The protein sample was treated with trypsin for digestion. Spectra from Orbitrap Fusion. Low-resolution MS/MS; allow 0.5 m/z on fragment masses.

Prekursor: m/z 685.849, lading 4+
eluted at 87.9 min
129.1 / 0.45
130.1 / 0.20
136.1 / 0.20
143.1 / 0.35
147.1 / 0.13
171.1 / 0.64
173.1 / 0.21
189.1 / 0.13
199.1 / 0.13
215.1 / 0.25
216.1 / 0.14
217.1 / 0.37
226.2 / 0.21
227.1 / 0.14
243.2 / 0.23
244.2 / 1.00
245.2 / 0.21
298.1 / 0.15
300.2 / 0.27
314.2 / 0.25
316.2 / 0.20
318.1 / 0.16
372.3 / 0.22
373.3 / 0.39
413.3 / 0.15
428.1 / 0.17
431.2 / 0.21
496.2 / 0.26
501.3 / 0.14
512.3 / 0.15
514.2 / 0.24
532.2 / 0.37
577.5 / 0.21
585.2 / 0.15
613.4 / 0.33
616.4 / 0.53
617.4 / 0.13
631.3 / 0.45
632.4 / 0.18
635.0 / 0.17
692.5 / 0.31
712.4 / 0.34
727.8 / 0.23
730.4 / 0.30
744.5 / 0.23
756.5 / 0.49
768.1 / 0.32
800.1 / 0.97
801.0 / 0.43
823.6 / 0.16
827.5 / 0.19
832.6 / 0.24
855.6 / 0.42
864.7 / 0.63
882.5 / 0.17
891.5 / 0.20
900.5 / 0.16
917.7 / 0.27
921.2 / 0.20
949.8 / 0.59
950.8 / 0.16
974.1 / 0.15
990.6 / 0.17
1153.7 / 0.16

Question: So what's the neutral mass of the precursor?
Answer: (m/z − 1.00728) × 4 = 2739.367 Da.

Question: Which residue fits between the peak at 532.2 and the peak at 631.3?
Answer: Measured gap 99.1 versus residue mass 99.1: a match to valine (V).

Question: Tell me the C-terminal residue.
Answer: K (lysine).

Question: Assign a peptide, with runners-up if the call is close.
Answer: TDTVDVVLGLESGADDYVM(ox)KPFKPK
Conf.: 0.99

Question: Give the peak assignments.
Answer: y1-H2O+ at 129.1; immonium Y at 136.1; y1+ at 147.1; a2+ at 189.1; b2-H2O+ at 199.1; b2+ at 217.1; y2-H2O+ at 226.2; y2+ at 244.2; b3-H2O+ at 300.2; b3+ at 318.1; y3+ at 372.3; y4-H2O+ at 501.3; b5-H2O+ at 514.2; b5+ at 532.2; y9++ at 577.5; y5+ at 616.4; y5+ 13C at 617.4; b6+ at 631.3; b6+ 13C at 632.4; y10++ or b13-H2O++ at 635.0; y11++ at 692.5; b7-H2O+ at 712.4; y12++ or b15-H2O++ at 727.8; b7+ at 730.4; y6+ at 744.5; y13++ at 756.5; y14++ at 800.1; y15++ at 864.7; b9-H2O+ at 882.5; y7+ at 891.5; b9+ at 900.5; y16++ at 921.2; y17++ at 949.8; y8+ at 990.6; y9+ at 1153.7

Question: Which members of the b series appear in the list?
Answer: b2, b3, b5, b6, b7 and b9.

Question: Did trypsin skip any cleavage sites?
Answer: None.